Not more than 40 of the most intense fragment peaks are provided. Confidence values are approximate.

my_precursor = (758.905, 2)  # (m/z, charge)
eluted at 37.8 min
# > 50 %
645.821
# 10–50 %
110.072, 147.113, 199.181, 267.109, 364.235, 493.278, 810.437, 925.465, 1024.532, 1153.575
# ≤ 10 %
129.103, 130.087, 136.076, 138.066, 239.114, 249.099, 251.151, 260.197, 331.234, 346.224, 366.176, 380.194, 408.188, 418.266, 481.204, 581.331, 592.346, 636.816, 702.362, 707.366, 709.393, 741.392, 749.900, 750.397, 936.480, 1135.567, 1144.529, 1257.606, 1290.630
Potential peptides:
  LLHEVDTQYSALK, very strong
Modifications: none
Backbone bonds with an ion: 12 of 12
Species: Homo sapiens
Order taken from the database: none
Labelled peaks: 110.07 -> Imm-H | 129.10 -> y1-H2O | 130.09 -> y1-NH3 | 136.08 -> Imm-Y | 147.11 -> y1 | 199.18 -> a2 | 239.11 -> internal-HE-CO | 249.10 -> internal-HE-H2O | 251.15 -> internal-LH | 260.20 -> y2 | 267.11 -> internal-HE | 331.23 -> y3 | 346.22 -> b3-H2O | 364.24 -> b3 | 366.18 -> internal-HEV | 380.19 -> internal-LHE | 418.27 -> y4 | 481.20 -> internal-HEVD | 493.28 -> b4 | 581.33 -> y5 | 592.35 -> b5 | 636.82 -> y11-H2O(2+) | 645.82 -> y11(2+) | 702.36 -> y12(2+) | 707.37 -> b6 | 709.39 -> y6 | 749.90 -> parent-H2O(2+) | 750.40 -> parent-NH3(2+) | 810.44 -> y7 | 925.47 -> y8 | 936.48 -> b8 | 1024.53 -> y9 | 1135.57 -> y10-H2O | 1153.58 -> y10 | 1257.61 -> b11 | 1290.63 -> y11

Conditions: Sample from Homo sapiens. Which fragmentation method? HCD.